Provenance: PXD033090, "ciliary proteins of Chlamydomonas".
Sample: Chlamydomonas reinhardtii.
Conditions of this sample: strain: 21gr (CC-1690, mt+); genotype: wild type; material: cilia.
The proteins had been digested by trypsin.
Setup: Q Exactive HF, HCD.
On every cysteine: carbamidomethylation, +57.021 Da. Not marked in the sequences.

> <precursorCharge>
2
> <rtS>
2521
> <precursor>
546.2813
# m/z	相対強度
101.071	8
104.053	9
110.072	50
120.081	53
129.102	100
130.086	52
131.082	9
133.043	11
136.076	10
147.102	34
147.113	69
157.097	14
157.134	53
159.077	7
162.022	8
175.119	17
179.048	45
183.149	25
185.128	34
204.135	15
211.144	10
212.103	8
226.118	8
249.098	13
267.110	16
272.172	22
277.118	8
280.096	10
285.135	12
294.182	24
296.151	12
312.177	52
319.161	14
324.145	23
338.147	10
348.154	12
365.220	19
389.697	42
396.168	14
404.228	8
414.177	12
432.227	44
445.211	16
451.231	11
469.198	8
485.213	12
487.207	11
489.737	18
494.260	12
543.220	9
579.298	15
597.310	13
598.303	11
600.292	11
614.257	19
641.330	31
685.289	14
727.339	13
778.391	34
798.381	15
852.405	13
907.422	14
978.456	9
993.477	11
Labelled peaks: 110.072 is H immonium, 120.081 is F immonium, 129.102 is y1-H2O, 130.086 is y1-NH3, 147.113 is y1, 157.134 is a2, 185.128 is b2, 226.118 is b4^2, 249.098 is int(EH-H2O), 267.110 is int(EH), 277.118 is int(FE), 285.135 is int(HF), 294.182 is y2, 338.147 is int(AEH), 348.154 is int(FEA), 365.220 is y3, 389.697 is y6^2, 396.168 is int(EHF-H2O), 414.177 is int(EHF), 445.211 is y7-H2O^2, 451.231 is b4, 485.213 is int(AEHF), 489.737 is y8^2, 494.260 is y4, 543.220 is int(EHFE), 598.303 is b5, 641.330 is y5, 727.339 is b6, 778.391 is y6, 798.381 is b7, 907.422 is y7, 978.456 is y8
Proposed peptides: {"LAEHFEAFK": "99%"}
Formula: C52H74N12O14
Error: +3.0 ppm
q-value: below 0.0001
Protein's organism: Chlamydomonas reinhardtii
Observed mass: 1090.548 Da